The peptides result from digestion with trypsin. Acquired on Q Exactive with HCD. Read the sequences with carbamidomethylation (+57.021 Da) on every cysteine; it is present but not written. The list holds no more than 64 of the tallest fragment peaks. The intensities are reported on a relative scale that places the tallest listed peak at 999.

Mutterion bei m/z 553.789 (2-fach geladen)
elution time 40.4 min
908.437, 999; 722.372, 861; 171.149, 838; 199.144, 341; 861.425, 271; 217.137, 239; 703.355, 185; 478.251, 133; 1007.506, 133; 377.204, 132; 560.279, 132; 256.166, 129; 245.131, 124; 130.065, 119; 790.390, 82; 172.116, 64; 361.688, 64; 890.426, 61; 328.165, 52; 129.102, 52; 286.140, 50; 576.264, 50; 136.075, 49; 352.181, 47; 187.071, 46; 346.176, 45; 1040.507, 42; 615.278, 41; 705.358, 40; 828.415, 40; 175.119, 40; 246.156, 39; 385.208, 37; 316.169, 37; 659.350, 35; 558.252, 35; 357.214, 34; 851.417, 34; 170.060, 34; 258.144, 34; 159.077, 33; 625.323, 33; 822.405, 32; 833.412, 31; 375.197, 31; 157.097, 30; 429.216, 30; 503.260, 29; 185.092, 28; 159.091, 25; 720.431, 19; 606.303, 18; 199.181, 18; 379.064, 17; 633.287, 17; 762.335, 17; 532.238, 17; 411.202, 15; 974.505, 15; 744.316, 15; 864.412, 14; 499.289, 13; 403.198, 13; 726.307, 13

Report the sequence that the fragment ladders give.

Taking the precursor at m/z 553.789 with its charge of 2+, we get a neutral mass of 1105.563 Da.

y series | from C-terminus | start H2O + H+ (19.018):
y ion 377.204: +358.186 = a gap, not read here
y ion 478.251: +101.047 = T
y ion 625.323: +147.072 = F
y ion 722.372: +97.049 = P
y ion 851.417: +129.045 = E
y ion 908.437: +57.020 = G
y ion 1007.506: +99.069 = V
Mass difference, last y ion to MH+: 99.06 = V

b ions in order from the N-terminus, measured from a proton (1.007):
b2 199.144: +198.137 = perhaps V + V
b3 256.166: +57.022 = G
b4 385.208: +129.042 = E

What the steps support is VVGEPFT<gap 358.186>; they leave the rest open.

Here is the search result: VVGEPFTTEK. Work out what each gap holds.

358.186: TEK, 358.185 by calculation
Total: 1105.566 Da calculated, 1105.563 Da from the precursor.

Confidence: 99%
Fragment ions: {"y1-H2O": 129.10, "int. VG": 157.10, "int. GE-CO": 159.08, "a2": 171.15, "int. GE": 187.07, "b2": 199.14, "b3": 256.17, "y2-H2O": 258.14, "int. VGE": 286.14, "int. PFT-H2O": 328.17, "int. PFT": 346.18, "a4": 357.21, "y6^2": 361.69, "y3": 377.20, "b4": 385.21, "y4": 478.25, "int. PFTTE": 576.26, "y5": 625.32, "y6": 722.37, "y7-H2O": 833.41, "y7": 851.42, "y8-H2O": 890.43, "y8": 908.44, "y9": 1007.51}